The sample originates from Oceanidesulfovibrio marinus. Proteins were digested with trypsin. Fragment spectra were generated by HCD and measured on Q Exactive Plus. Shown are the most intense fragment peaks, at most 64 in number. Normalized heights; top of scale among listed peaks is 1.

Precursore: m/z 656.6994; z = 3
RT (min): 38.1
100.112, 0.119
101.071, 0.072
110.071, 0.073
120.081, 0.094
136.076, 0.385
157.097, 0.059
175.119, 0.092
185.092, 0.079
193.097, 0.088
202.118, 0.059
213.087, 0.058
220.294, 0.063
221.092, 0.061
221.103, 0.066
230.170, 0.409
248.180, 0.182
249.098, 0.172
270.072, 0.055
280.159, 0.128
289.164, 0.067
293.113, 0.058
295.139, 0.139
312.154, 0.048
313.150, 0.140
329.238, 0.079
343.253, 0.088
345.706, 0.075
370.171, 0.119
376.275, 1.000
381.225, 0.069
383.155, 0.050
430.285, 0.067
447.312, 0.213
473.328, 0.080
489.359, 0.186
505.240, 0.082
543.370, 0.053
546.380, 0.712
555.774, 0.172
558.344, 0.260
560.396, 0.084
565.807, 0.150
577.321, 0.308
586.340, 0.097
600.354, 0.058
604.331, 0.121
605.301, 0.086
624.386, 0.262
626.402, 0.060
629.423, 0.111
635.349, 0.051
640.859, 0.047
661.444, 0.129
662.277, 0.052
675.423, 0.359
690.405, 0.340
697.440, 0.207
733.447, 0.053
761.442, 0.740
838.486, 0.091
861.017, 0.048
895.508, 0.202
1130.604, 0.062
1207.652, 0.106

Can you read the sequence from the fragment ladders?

Converting the precursor at m/z 656.6994 (3+) to neutral mass gives 1967.076 Da.

y ions in order from the C-terminus, measured from water plus a proton (19.018):
y1 376.275: +357.257 = K(+229.16)
y2 489.359: +113.084 = L/I
y3 546.380: +57.021 = G
y4 675.423: +129.043 = E
y5 838.486: +163.063 = Y
y6 895.508: +57.022 = G
y(n) 1207.652: +312.144 = a gap, left open
MH+ minus the last y ion: 760.43 = a gap, left open

b series, N-terminal residue first, counted from a proton (1.007):
b1 329.238: +328.231 = V with the terminal +229.16
b2 430.285: +101.047 = T
b3 577.321: +147.036 = M(+15.99)
b4 690.405: +113.084 = L/I
b5 761.442: +71.037 = A
b(n) 1130.604: +369.162 = a gap, left open

Result: (+229.16)-VTM(+15.99)LA(312.144 Da)GYEGLK(+229.16), incomplete where a mass is shown. I and L are not distinguished.

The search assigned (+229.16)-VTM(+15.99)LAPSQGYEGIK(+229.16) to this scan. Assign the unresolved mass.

312.144: PSQ, 312.143 by calculation
Peptide mass: 1967.080 Da (calculated).

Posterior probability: 99%
Fragment assignments:
mz,ion
376.275,y1
761.442,b5
546.380,y3
230.170,whole tag
136.076,imm Y
675.423,y4
690.405,b4
577.321,b3
697.440,b5-CH4SO
895.508,y6
489.359,y2
313.150,PSQ internal
295.139,PSQ-H2O internal
604.331,y9++
370.171,PSQG internal
1207.652,y9
838.486,y5
193.097,GY-CO internal
329.238,b1
185.092,PS internal
101.071,imm Q
430.285,b2
1130.604,b9
221.092,GY internal
157.097,PS-CO internal
293.113,YE internal
733.447,a5
662.277,PSQGYE internal